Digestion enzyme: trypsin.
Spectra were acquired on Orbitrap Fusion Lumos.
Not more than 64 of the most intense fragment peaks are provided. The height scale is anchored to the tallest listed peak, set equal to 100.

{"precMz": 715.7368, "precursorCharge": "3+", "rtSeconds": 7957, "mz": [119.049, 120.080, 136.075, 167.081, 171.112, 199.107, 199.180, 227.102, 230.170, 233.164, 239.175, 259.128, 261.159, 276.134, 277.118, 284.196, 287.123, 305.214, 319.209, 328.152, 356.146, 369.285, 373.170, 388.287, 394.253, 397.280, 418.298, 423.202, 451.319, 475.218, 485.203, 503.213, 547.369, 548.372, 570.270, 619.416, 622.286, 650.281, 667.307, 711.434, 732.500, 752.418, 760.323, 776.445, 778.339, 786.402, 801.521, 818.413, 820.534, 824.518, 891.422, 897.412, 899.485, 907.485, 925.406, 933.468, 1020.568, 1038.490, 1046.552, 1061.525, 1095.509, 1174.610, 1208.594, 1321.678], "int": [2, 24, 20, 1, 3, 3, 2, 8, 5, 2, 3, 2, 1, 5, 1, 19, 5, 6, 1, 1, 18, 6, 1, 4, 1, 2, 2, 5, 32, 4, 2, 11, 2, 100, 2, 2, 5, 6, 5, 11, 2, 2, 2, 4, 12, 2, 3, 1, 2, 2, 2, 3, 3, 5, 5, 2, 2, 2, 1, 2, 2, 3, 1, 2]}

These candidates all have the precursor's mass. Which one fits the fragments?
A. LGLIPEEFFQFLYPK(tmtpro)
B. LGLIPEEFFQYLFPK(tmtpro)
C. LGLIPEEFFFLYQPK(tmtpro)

A: LGLIPEEFFQFLYPK(tmtpro).

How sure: high, 99%
What each peak is:
120.080	immonium F
136.075	immonium Y
171.112	b2
199.107	internal PE-CO
227.102	internal PE
233.164	internal FL-CO
261.159	internal FL
276.134	internal FQ
277.118	internal EF
284.196	b3
305.214	whole tag
356.146	internal PEE
369.285	a4
397.280	b4
423.202	internal FFQ
451.319	y1
503.213	internal PEEF
548.372	y2
570.270	internal FFQF
650.281	internal PEEFF
711.434	y3
752.418	b7
778.339	internal PEEFFQ
824.518	y4
899.485	b8
1046.552	b9
1174.610	b10
1321.678	b11